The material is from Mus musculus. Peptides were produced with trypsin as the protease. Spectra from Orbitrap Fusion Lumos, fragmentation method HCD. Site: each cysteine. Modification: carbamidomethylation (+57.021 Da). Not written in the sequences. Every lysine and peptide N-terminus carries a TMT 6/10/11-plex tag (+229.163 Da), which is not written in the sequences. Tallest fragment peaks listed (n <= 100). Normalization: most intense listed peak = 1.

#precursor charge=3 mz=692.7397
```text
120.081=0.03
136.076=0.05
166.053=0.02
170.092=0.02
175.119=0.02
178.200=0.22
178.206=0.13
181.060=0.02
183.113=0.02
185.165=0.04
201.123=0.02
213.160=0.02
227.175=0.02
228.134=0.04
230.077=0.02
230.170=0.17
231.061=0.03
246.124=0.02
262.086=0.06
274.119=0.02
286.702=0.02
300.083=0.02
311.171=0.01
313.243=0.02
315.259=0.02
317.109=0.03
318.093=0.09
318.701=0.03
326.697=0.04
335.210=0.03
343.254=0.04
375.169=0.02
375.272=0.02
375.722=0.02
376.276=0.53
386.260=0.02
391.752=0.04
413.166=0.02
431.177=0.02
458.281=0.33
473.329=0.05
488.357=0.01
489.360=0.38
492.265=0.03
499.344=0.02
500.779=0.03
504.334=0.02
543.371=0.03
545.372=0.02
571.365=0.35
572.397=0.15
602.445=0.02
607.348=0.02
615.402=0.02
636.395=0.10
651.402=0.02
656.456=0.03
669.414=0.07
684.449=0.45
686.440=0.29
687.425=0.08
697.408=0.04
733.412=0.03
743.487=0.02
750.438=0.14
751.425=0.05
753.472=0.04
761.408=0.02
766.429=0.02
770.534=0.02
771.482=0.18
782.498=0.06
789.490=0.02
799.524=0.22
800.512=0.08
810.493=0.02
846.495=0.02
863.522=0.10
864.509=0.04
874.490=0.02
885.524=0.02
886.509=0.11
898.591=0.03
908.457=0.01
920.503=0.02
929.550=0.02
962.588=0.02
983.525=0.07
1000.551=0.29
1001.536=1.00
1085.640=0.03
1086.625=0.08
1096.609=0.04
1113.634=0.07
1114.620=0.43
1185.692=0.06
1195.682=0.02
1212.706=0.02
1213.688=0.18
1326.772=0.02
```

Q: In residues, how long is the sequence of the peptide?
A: 14 residues.

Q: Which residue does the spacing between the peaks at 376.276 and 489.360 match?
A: With a residue mass of 113.084, leucine or isoleucine (L/I) matches the gap of 113.084.

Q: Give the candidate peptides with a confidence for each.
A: LDILSN[Deamidated]DLVINM[Oxidation]LK
ID confidence: fairly confident, 95%

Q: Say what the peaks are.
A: 183.11 internal LS-H2O, 185.17 internal LV-CO, 201.12 internal LS, 213.16 internal LV, 227.18 internal IL, 228.13 internal IN, 230.17 intact tag, 231.06 internal N[Deamidated]D, 262.09 internal NM[Oxidation], 286.70 y3-CH4SO++, 300.08 internal SN[Deamidated]D-H2O, 315.26 a1, 318.09 internal SN[Deamidated]D, 318.70 y3++, 343.25 b1, 375.17 internal INM[Oxidation], 375.72 y4++, 376.28 y1, 431.18 internal LSN[Deamidated]D, 458.28 b2, 489.36 y2, 543.37 a3, 571.37 b3, 572.40 y3-CH4SO, 636.40 y3, 656.46 a4, 684.45 b4, 686.44 y4-CH4SO, 733.41 y4-NH3, 743.49 a5, 750.44 y4, 753.47 b5-H2O, 771.48 b5, 799.52 y5-CH4SO, 846.50 y5-NH3, 863.52 y5, 886.51 b6, 898.59 y6-CH4SO, 962.59 y6, 983.53 b7-H2O, 1001.54 b7, 1086.63 a8, 1096.61 b8-H2O, 1114.62 b8, 1185.69 a9, 1195.68 b9-H2O, 1213.69 b9, 1326.77 b10

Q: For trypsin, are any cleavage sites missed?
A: No, none.